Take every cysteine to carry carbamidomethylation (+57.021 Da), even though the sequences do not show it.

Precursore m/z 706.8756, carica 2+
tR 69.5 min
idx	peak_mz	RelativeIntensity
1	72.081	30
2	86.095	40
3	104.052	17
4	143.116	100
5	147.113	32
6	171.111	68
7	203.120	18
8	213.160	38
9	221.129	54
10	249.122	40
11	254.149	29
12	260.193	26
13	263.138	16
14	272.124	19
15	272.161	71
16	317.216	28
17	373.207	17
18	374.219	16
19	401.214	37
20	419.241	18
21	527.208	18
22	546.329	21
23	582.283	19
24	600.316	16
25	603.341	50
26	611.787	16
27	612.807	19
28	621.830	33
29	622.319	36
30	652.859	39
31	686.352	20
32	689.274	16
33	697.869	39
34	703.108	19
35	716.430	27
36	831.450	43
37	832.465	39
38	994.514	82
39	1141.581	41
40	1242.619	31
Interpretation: AVTFYDLGSAAGLK - 0.99
Calculated mass: 1411.7347 Da
Precursor mass error: +1.4 ppm
Bond coverage: 10 of 13
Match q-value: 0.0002
Source protein: Elongation factor 1-delta (L484_005497, W9RY62)
Location: 2-15
Precursor neutral mass: 1411.737 Da
Identified fragments:
  72.08 V immonium
  86.10 L/I immonium
  143.12 a2
  147.11 y1
  171.11 b2
  221.13 int(TF-CO)
  249.12 int(TF)
  254.15 b3-H2O
  260.19 y2
  272.16 b3
  317.22 y3
  401.21 b4-H2O
  527.21 int(TFYD)
  546.33 y6
  582.28 b5
  603.34 y7
  612.81 y12-H2O²⁺
  621.83 y12²⁺
  697.87 prec-H2O²⁺
  716.43 y8
  831.45 y9
  994.51 y10
  1141.58 y11
  1242.62 y12

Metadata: Material from Morus alba was analysed. Sample details: material: suspension culture cells; extract: total protein, phenol extraction, tryptic digest; time: 72 h. The enzyme used for digestion was trypsin. Peptides were fragmented with CID and the spectra were recorded on 6550 iFunnel Q-TOF LC/MS.